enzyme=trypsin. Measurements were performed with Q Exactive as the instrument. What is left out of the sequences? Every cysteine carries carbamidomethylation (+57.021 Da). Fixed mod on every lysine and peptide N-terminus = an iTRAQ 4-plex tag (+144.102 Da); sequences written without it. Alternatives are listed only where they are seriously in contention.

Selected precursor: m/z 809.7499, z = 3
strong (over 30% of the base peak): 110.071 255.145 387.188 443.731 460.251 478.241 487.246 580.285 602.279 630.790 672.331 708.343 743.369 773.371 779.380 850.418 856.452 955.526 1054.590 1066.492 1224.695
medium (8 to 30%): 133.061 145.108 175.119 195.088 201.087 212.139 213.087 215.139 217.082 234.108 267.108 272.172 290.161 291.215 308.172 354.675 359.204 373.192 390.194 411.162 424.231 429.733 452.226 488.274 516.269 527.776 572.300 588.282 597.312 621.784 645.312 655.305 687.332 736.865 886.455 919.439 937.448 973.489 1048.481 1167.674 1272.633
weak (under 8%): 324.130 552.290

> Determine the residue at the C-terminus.
R (arginine).

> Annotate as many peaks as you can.
175.119: y1 +R, 272.172: y2 +P, 359.204: y3 +S, 460.251: y4 +T, 672.331: y6 +PD, 743.369: y7 +A, 856.452: y8 +I, 955.526: y9 +V, 1054.590: y10 +V, 1167.674: y11 +L, 1224.695: y12 +G, 452.226: b3 +SGY, 580.285: b4 +Q, 708.343: b5 +Q, 779.380: b6 +A, 850.418: b7 +A, 937.448: b8 +S, 1066.492: b9 +E, 602.279: b10++ +H, 630.790: b11++ +G, 687.332: b12++ +L, 736.865: b13++ +V, 255.145: y2-NH3, 655.305: y6-NH3, 919.439: b8-H2O, 1048.481: b9-H2O, 621.784: b11-H2O++, 424.231: a3, 552.290: a4, 195.088: int. HG, 213.087: int. PD, 217.082: int. SE, 267.108: int. EH, 308.172: int. HGL, 324.130: int. EHG, 411.162: int. SEHG, 110.071: H immonium, 145.108: tag ion

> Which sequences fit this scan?
SGYQQAASEHGLVVIAPDTSPR (99%)